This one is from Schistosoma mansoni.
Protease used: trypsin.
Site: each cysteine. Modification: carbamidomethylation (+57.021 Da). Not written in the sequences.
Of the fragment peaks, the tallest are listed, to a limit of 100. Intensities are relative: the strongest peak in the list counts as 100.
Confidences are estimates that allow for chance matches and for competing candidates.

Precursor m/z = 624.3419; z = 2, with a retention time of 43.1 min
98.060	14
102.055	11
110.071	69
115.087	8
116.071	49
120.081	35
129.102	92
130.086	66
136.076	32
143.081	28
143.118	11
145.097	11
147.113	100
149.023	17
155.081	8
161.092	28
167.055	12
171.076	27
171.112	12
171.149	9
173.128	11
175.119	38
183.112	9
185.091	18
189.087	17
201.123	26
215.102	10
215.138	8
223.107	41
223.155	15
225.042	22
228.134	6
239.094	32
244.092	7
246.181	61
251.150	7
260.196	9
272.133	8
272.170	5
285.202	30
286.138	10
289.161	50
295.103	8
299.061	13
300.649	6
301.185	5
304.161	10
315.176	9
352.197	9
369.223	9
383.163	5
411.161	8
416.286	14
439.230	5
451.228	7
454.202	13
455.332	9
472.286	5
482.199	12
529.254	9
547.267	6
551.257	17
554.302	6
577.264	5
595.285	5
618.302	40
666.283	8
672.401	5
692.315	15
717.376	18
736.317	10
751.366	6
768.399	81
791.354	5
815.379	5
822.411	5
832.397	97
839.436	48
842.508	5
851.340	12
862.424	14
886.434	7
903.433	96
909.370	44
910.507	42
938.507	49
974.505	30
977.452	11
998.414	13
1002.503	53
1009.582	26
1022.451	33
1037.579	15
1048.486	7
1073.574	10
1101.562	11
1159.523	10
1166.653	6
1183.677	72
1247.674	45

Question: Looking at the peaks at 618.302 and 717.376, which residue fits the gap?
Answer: The difference is 99.074, which corresponds to valine (V), residue mass 99.068.

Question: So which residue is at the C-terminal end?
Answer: The residue is lysine (K).

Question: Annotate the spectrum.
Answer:
y1 +K	147.11
y2 +V	246.18
y4 +AV	416.29
b5	547.27
b6 +A	618.30
b7 +V	717.38
b8 +D	832.40
b9 +A	903.43
b10 +V	1002.50
b11 +V	1101.56
y1-H2O	129.10
y1-NH3	130.09
y11-H2O	1073.57
b5-H2O	529.25
b6-CH4SO	554.30
b6-H2O²⁺	300.65
b8-CH4SO	768.40
b9-CH4SO	839.44
b10-CH4SO	938.51
b11-CH4SO	1037.58
a3	285.20
a10	974.51
precursor	1247.67
internal AVD	286.14

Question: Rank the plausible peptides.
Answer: RGVM[Oxidation]SAVDAVVK
Confidence in the match: 99%

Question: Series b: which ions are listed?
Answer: b5, b6, b7, b8, b9, b10 and b11.

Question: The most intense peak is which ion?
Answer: The annotation at m/z 147.113 is y1, which stands for the last residue (K), charge 1+.